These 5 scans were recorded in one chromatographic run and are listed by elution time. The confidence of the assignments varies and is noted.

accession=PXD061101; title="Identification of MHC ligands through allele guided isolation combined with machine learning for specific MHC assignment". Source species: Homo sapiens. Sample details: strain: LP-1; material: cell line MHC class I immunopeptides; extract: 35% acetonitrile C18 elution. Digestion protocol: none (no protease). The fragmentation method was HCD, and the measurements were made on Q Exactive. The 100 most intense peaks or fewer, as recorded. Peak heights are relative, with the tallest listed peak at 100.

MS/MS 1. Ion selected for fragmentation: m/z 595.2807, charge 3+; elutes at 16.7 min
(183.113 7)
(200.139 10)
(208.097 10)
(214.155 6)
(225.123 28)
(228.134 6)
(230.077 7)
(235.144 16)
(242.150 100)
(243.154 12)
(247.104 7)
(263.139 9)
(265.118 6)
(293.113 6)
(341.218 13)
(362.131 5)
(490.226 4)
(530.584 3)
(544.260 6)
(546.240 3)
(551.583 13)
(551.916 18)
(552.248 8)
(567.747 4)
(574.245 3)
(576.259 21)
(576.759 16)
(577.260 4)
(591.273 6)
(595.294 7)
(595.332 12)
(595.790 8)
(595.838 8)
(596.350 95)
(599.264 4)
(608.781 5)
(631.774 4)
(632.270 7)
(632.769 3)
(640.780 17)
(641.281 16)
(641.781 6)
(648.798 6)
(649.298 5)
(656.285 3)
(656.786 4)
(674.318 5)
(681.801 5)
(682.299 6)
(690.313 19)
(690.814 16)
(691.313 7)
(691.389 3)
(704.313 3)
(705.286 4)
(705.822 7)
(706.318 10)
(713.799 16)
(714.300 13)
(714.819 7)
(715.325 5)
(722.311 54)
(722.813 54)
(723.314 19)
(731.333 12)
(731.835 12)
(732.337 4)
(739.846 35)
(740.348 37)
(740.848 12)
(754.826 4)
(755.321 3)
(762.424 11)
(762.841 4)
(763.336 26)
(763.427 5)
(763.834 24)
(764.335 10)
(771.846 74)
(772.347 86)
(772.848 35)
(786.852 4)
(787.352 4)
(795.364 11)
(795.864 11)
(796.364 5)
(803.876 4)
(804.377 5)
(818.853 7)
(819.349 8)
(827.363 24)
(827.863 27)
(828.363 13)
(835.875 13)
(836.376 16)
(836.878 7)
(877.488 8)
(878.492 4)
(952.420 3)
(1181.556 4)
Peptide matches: {"IQVYEGERAM(ox)TKDNN": "confident"}
Marked peaks:
  242.150 b2
  772.347 y13^2+i
  771.846 y13^2
  722.813 y12^2+i
  722.311 y12^2
  740.348 y13-64^2+i
  739.846 y13-64^2
  772.848 y13^2+2i
  225.123 b2-17
  827.863 y14-17^2+i
  763.336 y13-17^2
  763.834 y13-17^2+i
  827.363 y14-17^2
  576.259 y10^2
  690.313 y12-64^2
  723.314 y12^2+2i
  640.780 y11^2
  641.281 y11^2+i
  235.144 internal VY-28
  713.799 y12-17^2
  836.376 y14^2+i
  690.814 y12-64^2+i
  576.759 y10^2+i
  835.875 y14^2
  828.363 y14-17^2+2i
  714.300 y12-17^2+i
  341.218 b3
  243.154 b2+i
  740.848 y13-64^2+2i
  200.139 internal QV-28
  764.335 y13-17^2+2i
  263.139 internal VY
  632.270 y11-17^2
  230.077 y2-17
  691.313 y12-64^2+2i
  836.878 y14^2+2i
  247.104 y2
  214.155 a2
  293.113 internal YE
  228.134 internal QV
  641.781 y11^2+2i
  544.260 y10-64^2
  591.273 y5
  265.118 internal YE-28
  608.781 y11-64^2
  362.131 y3
  804.377 y14-64^2+i
  490.226 y4
  567.747 y10-17^2
  762.841 y13-18^2
  577.260 y10^2+2i
  803.876 y14-64^2
  631.774 y11-18^2
  632.769 y11-17^2+i
  574.245 y5-17

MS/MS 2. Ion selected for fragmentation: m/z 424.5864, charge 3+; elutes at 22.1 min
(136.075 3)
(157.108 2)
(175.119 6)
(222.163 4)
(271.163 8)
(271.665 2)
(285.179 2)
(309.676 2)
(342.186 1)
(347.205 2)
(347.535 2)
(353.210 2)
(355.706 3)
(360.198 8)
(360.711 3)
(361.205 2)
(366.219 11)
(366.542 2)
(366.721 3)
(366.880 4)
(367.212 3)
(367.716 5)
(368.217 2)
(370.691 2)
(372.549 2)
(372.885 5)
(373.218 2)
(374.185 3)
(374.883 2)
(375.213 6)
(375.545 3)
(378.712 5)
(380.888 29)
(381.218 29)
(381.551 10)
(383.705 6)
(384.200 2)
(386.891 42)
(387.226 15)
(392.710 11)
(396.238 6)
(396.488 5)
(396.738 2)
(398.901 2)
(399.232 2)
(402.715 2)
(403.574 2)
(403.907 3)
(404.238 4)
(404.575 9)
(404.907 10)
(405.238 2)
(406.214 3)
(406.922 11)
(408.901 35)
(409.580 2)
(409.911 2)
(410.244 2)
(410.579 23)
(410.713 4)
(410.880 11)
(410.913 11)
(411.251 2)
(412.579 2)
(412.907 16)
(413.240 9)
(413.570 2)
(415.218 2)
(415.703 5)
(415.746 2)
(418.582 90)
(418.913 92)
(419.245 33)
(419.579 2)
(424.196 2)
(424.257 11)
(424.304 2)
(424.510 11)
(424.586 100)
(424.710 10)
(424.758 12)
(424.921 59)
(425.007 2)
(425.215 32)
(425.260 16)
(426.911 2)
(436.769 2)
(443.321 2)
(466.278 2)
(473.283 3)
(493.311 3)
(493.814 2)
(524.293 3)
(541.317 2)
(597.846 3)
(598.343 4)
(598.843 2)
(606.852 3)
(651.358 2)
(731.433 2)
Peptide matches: {"RRLDRRWTL": "fairly confident"}
Marked peaks:
  424.586 p^3
  418.913 p-17^3
  418.582 p-18^3
  424.921 p^3+i
  419.245 p-17^3+i
  425.260 p^3+2i
  366.219 y5^2
  271.163 b4^2
  366.721 y5^2+i
  524.293 b4-17
  731.433 y5
  419.579 p-17^3+2i
  541.317 b4
  157.108 b2^2
  271.665 b4^2+i
  415.218 y6-17^2

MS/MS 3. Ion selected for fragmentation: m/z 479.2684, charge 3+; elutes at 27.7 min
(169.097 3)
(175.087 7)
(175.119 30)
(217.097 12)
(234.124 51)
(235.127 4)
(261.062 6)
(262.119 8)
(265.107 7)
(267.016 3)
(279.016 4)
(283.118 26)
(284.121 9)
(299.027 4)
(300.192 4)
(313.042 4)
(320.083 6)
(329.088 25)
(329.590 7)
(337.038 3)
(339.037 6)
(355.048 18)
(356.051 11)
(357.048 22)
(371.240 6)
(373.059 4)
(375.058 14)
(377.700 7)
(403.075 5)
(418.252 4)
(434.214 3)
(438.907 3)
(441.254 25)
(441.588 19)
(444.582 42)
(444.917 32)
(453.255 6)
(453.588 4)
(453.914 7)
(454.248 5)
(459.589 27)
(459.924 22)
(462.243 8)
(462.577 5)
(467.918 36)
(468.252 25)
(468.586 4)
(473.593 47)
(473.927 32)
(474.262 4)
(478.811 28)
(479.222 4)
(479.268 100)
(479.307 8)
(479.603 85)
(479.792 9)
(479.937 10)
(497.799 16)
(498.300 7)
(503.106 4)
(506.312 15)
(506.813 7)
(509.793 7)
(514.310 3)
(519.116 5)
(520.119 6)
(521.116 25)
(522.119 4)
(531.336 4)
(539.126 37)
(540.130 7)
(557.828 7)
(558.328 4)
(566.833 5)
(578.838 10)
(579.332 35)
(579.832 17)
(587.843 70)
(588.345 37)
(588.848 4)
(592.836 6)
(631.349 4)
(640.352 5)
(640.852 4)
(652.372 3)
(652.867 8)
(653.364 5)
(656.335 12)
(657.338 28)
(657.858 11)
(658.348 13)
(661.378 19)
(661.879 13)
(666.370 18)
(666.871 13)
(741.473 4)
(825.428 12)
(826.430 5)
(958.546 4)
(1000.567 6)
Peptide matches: {"NFYNRPILSRR": "confident"}
Marked peaks:
  479.268 p^3
  479.603 p^3+i
  587.843 y9^2
  234.124 a2
  473.593 p-17^3
  588.345 y9^2+i
  579.332 y9-17^2
  473.927 p-17^3+i
  175.119 y1
  441.254 y10^3
  661.378 y10^2
  441.588 y10^3+i
  579.832 y9-17^2+i
  497.799 y8-17^2
  506.312 y8^2
  661.879 y10^2+i
  578.838 y9-18^2
  479.937 p^3+2i
  652.867 y10-17^2
  262.119 b2
  498.300 y8-17^2+i
  506.813 y8^2+i
  371.240 y6^2
  653.364 y10-17^2+i
  741.473 y6
  235.127 a2+i
  418.252 y3
  631.349 b10^2
  474.262 p-17^3+2i
  531.336 y4
  588.848 y9^2+2i
  652.372 y10-18^2
  514.310 y4-17
  434.214 internal YNR

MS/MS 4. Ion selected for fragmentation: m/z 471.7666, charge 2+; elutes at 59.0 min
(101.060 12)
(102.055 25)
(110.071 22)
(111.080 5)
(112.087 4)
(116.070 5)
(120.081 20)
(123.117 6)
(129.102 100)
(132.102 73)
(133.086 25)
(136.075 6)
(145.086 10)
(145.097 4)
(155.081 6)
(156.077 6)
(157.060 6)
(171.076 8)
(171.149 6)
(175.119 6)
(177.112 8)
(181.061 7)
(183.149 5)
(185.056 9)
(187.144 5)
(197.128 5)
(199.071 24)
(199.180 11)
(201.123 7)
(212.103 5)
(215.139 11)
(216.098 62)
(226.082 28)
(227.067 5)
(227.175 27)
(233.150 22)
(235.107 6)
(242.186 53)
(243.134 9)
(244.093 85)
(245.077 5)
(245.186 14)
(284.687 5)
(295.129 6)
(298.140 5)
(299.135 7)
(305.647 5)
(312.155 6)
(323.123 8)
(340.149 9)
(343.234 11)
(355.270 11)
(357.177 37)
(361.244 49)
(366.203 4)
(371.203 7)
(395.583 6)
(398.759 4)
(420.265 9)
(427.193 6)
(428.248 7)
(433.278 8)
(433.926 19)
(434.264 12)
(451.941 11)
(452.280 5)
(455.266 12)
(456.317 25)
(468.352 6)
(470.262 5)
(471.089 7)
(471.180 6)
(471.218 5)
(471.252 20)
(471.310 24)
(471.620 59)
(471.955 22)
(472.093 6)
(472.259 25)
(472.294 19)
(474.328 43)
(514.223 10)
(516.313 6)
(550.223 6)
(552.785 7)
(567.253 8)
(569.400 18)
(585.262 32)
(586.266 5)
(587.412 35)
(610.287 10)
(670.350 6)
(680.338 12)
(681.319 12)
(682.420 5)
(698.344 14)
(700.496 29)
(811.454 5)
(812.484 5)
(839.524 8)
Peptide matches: {"SPNSQALIL": "fairly confident"}
Marked peaks:
  132.102 y1
  585.262 b6
  227.175 y2-18
  698.344 b7
  245.186 y2
  680.338 b7-18
  681.319 b7-17
  514.223 b5
  567.253 b6-18
  299.135 b3
  670.350 a7
  586.266 b6+i

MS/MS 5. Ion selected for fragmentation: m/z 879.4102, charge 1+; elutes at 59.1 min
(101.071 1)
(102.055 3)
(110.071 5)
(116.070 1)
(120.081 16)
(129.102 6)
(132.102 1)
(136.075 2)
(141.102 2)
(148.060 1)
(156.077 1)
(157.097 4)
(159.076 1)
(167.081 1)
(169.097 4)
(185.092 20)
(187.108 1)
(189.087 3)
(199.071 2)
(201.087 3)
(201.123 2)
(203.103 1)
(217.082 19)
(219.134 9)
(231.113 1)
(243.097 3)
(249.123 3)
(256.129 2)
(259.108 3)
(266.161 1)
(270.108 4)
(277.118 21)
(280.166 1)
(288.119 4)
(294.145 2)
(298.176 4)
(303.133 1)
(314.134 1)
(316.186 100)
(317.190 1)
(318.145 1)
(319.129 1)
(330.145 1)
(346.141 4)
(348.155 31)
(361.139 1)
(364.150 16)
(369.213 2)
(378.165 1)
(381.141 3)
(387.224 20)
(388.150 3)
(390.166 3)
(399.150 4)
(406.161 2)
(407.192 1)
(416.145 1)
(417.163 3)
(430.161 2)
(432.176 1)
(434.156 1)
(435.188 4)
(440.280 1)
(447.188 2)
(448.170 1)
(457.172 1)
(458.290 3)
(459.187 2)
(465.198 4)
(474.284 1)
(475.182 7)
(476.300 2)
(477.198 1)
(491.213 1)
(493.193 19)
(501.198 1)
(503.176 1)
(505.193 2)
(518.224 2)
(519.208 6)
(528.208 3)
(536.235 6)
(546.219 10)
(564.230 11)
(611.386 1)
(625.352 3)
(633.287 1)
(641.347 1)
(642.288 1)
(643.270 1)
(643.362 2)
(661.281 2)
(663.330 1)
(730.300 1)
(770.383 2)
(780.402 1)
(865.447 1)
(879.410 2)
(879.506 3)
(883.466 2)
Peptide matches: {"EFSEAPLS": "tentative", "SEFEAPSL": "tentative"}
More than one peptide fits the precursor and some of the fragments.
Marked peaks for the first candidate:
  316.186 y3
  277.118 b2
  387.224 y4
  493.193 b4
  217.082 internal SE
  120.081 Imm-F
  364.150 b3
  564.230 b5
  546.219 b5-18
  219.134 y2
  475.182 b4-18
  536.235 a5
  270.108 internal SEA-18
  465.198 a4
  298.176 y3-18
  169.097 internal AP
  288.119 internal SEA
  435.188 internal FSEA
  102.055 a1
  249.123 a2
  189.087 internal SE-28
  201.087 internal EA
  201.123 y2-18
  141.102 internal AP-28
  199.071 internal SE-18
  879.410 p
  661.281 b6
  369.213 y4-18
  317.190 y3+i
  643.270 b6-18
  633.287 a6